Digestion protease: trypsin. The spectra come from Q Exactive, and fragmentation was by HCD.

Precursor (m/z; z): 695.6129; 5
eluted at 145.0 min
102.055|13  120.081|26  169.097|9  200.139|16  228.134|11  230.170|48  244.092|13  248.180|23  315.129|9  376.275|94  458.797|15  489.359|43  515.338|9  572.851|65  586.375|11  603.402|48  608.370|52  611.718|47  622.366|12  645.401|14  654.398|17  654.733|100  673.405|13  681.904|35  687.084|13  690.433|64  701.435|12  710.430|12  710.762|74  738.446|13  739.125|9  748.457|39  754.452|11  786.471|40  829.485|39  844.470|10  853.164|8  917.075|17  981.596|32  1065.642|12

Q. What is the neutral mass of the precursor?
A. In daltons, 3473.028, from (m/z − 1.00728) × 5.

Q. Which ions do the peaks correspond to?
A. 376.275 = y1+, 489.359 = y2+, 603.402 = y3+, 690.433 = y4+, 458.797 = b4++, 515.338 = b5++, 572.851 = b6++, 608.370 = b7++, 681.904 = b8++, 738.446 = b9++, 917.075 = b10++, 611.718 = b10+++, 981.596 = b11++, 654.733 = b11+++, 687.084 = b12+++, 1065.642 = b13++, 710.762 = b13+++, 748.457 = b14+++, 786.471 = b15+++, 829.485 = b16+++, 853.164 = b17+++, 586.375 = y3-NH3+, 673.405 = y4-NH3+, 169.097 = PA internal, 200.139 = LN-CO internal, 228.134 = LN internal, 244.092 = NE internal, 315.129 = NEA internal, 102.055 = imm. E, 120.081 = imm. F, 230.170 = tag ion

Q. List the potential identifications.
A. [+229.1629]-K[+229.1629]ISELDAFLK[+229.1629]EPALNEANLSNLK[+229.1629], probability 0.99

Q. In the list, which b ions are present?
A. b4, b5, b6, b7, b8, b9, b10, b11, b12, b13, b14, b15, b16 and b17.

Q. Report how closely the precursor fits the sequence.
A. From the calculated m/z, 695.6136, an error of -1.0 ppm follows.

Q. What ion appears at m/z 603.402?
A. The signal at m/z 603.402 corresponds to y3+, namely the last 3 residues (NLK), charge 1+.